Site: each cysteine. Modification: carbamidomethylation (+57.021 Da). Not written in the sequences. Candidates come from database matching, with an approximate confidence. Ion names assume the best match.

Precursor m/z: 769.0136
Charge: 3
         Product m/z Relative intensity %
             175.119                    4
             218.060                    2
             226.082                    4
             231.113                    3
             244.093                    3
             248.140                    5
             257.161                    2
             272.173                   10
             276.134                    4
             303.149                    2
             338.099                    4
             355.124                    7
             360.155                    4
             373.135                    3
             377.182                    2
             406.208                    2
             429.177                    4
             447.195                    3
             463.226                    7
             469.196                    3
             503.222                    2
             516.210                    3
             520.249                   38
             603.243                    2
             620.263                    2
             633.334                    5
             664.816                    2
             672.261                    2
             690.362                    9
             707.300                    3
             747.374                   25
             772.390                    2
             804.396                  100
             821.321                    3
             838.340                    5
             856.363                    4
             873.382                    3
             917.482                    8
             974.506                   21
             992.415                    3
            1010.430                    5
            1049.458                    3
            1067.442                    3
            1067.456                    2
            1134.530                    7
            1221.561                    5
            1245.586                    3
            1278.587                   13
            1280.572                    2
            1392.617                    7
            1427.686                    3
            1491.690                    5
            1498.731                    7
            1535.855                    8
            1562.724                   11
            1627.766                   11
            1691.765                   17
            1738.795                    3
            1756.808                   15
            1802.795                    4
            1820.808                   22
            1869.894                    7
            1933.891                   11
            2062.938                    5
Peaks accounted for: none made
Best candidate: unidentified
Neutral mass: 2304.019 Da

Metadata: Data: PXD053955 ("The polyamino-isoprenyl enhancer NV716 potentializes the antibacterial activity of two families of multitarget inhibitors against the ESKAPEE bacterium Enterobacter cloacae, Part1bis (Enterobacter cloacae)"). The sample was sourced from Enterobacter cloacae. Recorded for this sample: strain: ATCC 23355; material: cell lysate; extract: streptavidin enrichment of click-labelled proteins. The peptides come from proteins digested with trypsin. Recorded on Q Exactive Plus. Note that fragments of known charge are reported as if singly charged.